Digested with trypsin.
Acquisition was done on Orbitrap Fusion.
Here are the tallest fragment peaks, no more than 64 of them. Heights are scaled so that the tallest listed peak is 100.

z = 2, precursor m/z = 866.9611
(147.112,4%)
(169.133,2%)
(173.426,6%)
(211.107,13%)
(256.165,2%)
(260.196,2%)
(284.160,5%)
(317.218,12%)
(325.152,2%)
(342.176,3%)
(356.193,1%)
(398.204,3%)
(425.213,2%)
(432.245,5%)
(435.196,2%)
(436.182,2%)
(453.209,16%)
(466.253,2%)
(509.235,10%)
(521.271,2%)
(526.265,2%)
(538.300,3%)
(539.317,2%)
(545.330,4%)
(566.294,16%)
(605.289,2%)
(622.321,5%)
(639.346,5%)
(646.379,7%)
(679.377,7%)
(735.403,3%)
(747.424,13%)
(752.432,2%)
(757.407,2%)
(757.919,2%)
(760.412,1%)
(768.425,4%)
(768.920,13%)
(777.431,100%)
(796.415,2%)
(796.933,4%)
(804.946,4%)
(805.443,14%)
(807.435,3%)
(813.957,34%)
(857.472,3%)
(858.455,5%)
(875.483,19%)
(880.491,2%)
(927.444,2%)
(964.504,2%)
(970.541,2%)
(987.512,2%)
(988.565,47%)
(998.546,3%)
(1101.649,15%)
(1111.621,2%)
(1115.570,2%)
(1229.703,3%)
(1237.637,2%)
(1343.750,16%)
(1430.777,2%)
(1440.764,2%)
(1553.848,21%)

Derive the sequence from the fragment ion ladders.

The precursor, m/z 866.9611 with charge state 2+, has neutral mass 1731.908 Da.

The y ions, taken from the C-terminus, build up from water plus a proton (19.018):
y1 147.112: +128.094 = K
y2 260.196: +113.084 = L/I
y3 317.218: +57.022 = G
y4 432.245: +115.027 = D
y5 545.330: +113.085 = L/I
y6 646.379: +101.049 = T
y7 747.424: +101.045 = T
y8 875.483: +128.059 = Q
y9 988.565: +113.082 = L/I
y10 1101.649: +113.084 = L/I
y11 1229.703: +128.054 = Q
y12 1343.750: +114.047 = N
y13 1430.777: +87.027 = S
MH+ - last y ion: 302.14 = an unassigned stretch

Partial sequence: <302.14>SNQLLQTTLDGLK. I and L are not distinguished.

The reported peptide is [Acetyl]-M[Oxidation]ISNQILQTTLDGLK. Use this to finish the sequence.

- [Acetyl]-M[Oxidation]I: calculated 302.130, observed 302.14
Calculated mass 1731.908 Da; observed 1731.908 Da.

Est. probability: 99%
Assigned peaks:
y1	147.11
y2	260.20
y3	317.22
int. NQI	356.19
y4	432.25
y5	545.33
y6	646.38
y7	747.42
y8-H2O	857.47
y8	875.48
y9	988.57
y10	1101.65
y11	1229.70
y12	1343.75
y13	1430.78